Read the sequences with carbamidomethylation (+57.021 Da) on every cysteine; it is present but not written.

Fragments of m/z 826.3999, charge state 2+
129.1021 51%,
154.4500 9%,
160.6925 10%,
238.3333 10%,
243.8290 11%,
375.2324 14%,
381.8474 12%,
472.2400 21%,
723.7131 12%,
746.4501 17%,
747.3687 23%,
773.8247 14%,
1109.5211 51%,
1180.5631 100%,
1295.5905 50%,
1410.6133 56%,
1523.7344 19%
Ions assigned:
ion	m/z
y3 +SLR	375.2324
y7	747.3687
y10 +NTF	1109.5211
y11 +A	1180.5631
y12 +N[+0.9840]	1295.5905
y13 +D	1410.6133
b4	472.2400
Sequences that fit:
  KLDN[+0.9840]ANTFGEGESLR | highly likely
Chemical formula: C69H110N20O27; Calculated monoisotopic mass: 1650.7849 Da; Error: +0.2 ppm; Matched intensity: 66%; Bond coverage: 6 of 14; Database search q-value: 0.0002; Precursor neutral mass: 1650.785 Da; Order not fixed by the main ion series: K1-L2, N6-F8, G9-E12, S13-R15

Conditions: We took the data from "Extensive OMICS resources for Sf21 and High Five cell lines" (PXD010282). Species in the dataset: Spodoptera frugiperda and Trichoplusia ni. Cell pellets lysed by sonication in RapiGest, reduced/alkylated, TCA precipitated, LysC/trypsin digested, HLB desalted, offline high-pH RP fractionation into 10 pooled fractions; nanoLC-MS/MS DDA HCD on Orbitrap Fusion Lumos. Conditions of this sample: strain: High Five; material: cells; extract: tryptic peptides, high pH reversed-phase prefractionated; method: MaxQuant Andromeda peak list, HCD FTMS. The proteins underwent trypsin digestion. Where isotope peaks gave a fragment's charge, it was converted to its singly charged m/z.